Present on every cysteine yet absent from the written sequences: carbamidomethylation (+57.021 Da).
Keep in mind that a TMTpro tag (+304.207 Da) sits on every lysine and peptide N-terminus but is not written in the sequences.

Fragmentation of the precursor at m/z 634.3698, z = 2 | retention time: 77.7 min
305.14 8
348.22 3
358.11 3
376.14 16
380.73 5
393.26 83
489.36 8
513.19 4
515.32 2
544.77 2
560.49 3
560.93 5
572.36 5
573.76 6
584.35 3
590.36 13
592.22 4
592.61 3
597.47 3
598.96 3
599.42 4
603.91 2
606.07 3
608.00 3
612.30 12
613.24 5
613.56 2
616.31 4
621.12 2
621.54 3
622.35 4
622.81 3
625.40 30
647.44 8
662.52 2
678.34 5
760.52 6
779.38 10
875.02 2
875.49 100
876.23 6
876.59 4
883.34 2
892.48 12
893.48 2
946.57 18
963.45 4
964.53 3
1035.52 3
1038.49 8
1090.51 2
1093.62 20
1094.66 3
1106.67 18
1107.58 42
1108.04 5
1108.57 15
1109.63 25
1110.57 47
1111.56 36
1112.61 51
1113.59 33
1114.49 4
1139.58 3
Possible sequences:
* ALTGLDAFR (confidence 99%)
Modified residues: only the fixed ones | Intensity explained: 46% | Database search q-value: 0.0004 | Residues whose order the peaks leave open: none
Fragment ions: 393.26 is y3; 678.34 is y6; 779.38 is y7; 892.48 is y8; 489.36 is b2; 590.36 is b3; 647.44 is b4; 760.52 is b5; 875.49 is b6; 946.57 is b7; 1093.62 is b8; 305.14 is y2-NH3; 572.36 is b3-H2O; 348.22 is a1; 376.14 is b1 or y3-NH3; 625.40 is precursor-H2O++; 893.48 is y8 13C; 1094.66 is b8 13C

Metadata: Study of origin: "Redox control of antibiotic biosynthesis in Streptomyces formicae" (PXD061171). The sample was prepared from Streptomyces formicae. Recorded for this sample: material: whole-cell biomass; medium: SFM agar; time: 5 days growth. The protease used was trypsin. These are CID spectra acquired on Orbitrap Eclipse. Expect fragment mass errors of up to 0.5 m/z.